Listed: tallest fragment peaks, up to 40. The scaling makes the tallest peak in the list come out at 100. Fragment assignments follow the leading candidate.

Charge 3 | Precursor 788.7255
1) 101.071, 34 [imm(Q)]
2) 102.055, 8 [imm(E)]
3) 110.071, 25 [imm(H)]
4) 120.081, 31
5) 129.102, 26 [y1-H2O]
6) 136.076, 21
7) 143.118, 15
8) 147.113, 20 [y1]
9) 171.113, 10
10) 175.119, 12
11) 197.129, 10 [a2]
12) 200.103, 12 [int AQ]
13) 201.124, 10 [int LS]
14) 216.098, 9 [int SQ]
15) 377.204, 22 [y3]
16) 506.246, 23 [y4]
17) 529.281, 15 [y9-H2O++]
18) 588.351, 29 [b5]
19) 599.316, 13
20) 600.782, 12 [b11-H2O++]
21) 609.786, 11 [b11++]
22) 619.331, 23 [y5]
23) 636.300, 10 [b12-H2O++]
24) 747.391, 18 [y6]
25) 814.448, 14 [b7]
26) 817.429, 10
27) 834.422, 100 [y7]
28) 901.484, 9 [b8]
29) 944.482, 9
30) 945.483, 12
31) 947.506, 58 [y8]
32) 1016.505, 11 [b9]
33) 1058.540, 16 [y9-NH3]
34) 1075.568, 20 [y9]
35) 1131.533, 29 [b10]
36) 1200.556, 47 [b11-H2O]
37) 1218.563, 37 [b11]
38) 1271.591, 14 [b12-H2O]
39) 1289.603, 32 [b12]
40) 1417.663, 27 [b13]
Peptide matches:
1. (pyro)-QLLLHPESDDSAQLSQIETEK [99%]
Elemental formula: C101H162N26O39 | Matched intensity: 85% | Backbone bonds with an ion: 14 of 20 | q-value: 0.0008 | Observed mass: 2363.155 Da | Residues whose order the peaks leave open: Q1-H5, P6-E7, T19-E20

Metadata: The proteins were cleaved with trypsin. MS2 spectra: HCD, acquired on Orbitrap Exploris 240.